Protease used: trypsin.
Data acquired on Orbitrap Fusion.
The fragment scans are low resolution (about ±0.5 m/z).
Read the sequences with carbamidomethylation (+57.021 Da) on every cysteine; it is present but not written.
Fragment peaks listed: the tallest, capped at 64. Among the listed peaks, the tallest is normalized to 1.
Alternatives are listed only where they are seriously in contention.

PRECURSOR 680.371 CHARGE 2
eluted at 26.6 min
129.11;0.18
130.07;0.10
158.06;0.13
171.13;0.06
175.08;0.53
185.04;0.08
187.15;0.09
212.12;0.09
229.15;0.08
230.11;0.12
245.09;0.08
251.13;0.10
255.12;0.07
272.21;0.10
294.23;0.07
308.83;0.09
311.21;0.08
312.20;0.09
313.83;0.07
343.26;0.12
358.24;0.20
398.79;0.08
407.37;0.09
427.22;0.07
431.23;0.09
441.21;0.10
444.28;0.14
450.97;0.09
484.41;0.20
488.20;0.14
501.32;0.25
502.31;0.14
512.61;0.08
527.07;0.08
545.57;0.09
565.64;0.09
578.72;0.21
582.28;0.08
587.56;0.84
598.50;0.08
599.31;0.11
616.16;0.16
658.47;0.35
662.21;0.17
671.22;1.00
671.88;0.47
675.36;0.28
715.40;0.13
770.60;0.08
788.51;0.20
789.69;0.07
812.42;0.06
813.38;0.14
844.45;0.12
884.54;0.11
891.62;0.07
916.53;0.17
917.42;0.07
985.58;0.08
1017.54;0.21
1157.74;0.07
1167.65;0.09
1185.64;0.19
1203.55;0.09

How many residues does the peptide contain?
13 residues in total.

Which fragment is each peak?
mz,ion
175.08,y1
675.36,y7
788.51,y8
916.53,y9
1017.54,y10
587.56,y11 2+
187.15,b2
343.26,b3
444.28,b4
813.38,b8
407.37,b8 2+
884.54,b9
985.58,b10
1185.64,b12
158.06,y1-NH3
245.09,y2-NH3
358.24,y3-NH3
427.22,b4-NH3
1167.65,b12-H2O
1157.74,a12
671.22,p-H2O 2+
789.69,y8 13C
917.42,y9 13C

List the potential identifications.
ADRTQLGAATISR
Match confidence: 99%

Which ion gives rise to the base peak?
The peak at m/z 671.22 is the ion p-H2O 2+, which here means the whole peptide after loss of water.